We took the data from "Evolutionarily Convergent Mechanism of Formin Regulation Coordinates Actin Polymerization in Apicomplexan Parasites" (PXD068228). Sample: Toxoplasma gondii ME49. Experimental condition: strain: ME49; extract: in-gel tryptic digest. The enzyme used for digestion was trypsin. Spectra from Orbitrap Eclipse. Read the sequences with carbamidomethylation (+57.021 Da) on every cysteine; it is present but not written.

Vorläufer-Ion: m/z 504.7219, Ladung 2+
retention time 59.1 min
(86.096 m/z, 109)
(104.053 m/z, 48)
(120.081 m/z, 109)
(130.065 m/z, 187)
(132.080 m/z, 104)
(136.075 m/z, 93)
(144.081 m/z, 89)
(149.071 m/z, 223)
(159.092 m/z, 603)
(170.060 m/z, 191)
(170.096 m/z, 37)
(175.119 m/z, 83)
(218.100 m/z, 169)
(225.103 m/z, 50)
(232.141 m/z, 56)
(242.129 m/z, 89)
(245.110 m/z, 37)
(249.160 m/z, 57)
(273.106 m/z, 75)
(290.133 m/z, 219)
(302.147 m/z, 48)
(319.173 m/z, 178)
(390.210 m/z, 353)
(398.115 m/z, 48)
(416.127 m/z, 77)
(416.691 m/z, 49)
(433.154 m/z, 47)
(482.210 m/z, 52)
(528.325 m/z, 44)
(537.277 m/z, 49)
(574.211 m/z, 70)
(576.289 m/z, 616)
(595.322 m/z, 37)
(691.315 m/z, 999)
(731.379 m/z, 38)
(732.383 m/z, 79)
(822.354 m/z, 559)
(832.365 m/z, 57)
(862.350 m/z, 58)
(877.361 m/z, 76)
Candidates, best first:
* WMDWASGR	99%
PTMs: none
Precursor mass error: +0.9 ppm
Bonds covered: 7 of 7
Taxon: Toxoplasma gondii
Measured neutral mass: 1007.429 Da
Order not shown by the fragments: none
Peak identities:
691.315 → y6
576.289 → y5
159.092 → W immonium
822.354 → y7
390.210 → y4
290.133 → a2
319.173 → y3
175.119 → y1
232.141 → y2
302.147 → y3-NH3
104.053 → M immonium
433.154 → b3